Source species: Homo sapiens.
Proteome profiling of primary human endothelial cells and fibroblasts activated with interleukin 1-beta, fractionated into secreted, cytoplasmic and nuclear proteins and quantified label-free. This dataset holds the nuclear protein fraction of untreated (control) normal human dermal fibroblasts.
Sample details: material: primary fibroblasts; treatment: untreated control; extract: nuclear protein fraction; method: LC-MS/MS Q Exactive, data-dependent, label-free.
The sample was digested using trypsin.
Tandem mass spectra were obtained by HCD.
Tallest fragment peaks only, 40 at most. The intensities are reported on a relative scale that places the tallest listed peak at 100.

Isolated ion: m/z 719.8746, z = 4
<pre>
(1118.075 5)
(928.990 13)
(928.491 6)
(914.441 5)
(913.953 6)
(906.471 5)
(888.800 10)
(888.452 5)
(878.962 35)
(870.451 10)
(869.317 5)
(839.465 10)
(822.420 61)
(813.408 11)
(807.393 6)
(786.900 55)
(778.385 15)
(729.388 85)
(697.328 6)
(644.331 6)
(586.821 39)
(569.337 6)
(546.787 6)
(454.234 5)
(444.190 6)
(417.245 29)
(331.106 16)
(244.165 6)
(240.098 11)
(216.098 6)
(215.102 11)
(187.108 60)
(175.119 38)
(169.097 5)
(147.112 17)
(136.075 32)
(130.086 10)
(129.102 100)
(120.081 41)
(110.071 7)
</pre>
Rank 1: DVKDGKYSQVLAN[Deamidated]GLDNKLREDLER
Certainty: 0.90
Not ruled out: n/a
Mods: deamidation on N13
Formula: C122H202N36O44
Calculated mass: 2875.4676 Da
Bonds covered: 10 of 24
Source protein: Small ribosomal subunit protein uS13 (RPS18, P62269)
Position in protein: 89-113
Taxon: Homo sapiens
Measured neutral mass: 2875.469 Da
Order not fixed by the main ion series: D1-V2, K3-Q9, G14-L15, N17-D22, L23-E24
What each peak is:
729.388: y12++
822.420: y14++
187.108: a2
786.900: y13++
586.821: y9++
175.119: y1
878.962: y15++
136.075: imm(Y)
417.245: y3
778.385: y13-NH3++
928.990: y16++ iso1
813.408: y14-H2O++
215.102: b2
870.451: y15-NH3++
928.491: y16++
216.098: SQ internal
644.331: y10++